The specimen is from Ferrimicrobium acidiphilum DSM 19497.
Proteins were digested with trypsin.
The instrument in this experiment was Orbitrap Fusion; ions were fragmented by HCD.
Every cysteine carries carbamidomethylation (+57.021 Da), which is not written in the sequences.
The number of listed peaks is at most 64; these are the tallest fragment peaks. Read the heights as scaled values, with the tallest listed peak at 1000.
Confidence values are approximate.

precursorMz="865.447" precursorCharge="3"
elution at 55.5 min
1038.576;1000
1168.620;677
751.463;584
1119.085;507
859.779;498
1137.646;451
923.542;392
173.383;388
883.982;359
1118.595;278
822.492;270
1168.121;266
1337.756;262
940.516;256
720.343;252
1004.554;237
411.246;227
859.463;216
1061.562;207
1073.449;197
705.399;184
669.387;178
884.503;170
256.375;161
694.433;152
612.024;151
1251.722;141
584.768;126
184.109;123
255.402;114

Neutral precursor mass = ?
The expression (m/z − 1.00728) × 3 evaluates to 2593.319 Da.

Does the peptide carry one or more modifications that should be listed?
No, nothing to report.

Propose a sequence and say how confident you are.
{"QMVNDQLDELASLVDTAGALVVHR": "high, 99%"}

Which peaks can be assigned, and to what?
411.246 is y3; 694.433 is y6; 751.463 is y7; 822.492 is y8; 923.542 is y9; 1038.576 is y10; 1137.646 is y11; 1337.756 is y13; 669.387 is y13 2+; 1061.562 is y20 2+; 1118.595 is y21 2+; 1168.121 is y22 2+; 1073.449 is b9; 859.779 is p-NH3 3+; 1168.620 is y22 2+ isotope